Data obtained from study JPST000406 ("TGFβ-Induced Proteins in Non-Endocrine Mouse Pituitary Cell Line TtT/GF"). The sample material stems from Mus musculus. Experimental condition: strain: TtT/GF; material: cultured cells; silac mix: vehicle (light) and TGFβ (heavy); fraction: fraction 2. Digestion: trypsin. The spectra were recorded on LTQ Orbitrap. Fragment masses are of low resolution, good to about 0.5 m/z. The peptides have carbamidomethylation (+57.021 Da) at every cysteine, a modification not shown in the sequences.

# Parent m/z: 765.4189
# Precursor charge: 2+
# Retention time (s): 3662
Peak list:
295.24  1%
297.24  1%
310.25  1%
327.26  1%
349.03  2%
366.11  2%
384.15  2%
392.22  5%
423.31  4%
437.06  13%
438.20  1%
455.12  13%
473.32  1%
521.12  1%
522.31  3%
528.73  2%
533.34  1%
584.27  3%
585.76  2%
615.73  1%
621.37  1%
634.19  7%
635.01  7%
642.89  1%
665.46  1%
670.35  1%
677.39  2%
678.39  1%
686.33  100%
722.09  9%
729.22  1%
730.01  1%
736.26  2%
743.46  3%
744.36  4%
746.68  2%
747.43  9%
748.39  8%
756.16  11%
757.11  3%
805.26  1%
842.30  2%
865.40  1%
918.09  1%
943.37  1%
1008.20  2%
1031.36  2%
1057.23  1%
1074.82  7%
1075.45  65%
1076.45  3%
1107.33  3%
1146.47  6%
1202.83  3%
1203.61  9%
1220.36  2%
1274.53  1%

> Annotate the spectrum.
mz,ion
423.31,y3 +IER[Label:13C(6)]
522.31,y4 +V
736.26,y6 +DV
1075.45,y9 +PLE
1146.47,y10 +A
1203.61,y11 +G
686.33,y13 2+ +PA
455.12,b6
1107.33,b12
437.06,b6-H2O
756.16,precursor-H2O 2+
438.20,b6-H2O M+1
1076.45,y9 M+1

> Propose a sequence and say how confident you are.
#1 ASPAGAPLEDVVIER[Label:13C(6)] (confident)

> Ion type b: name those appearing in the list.
b6 and b12.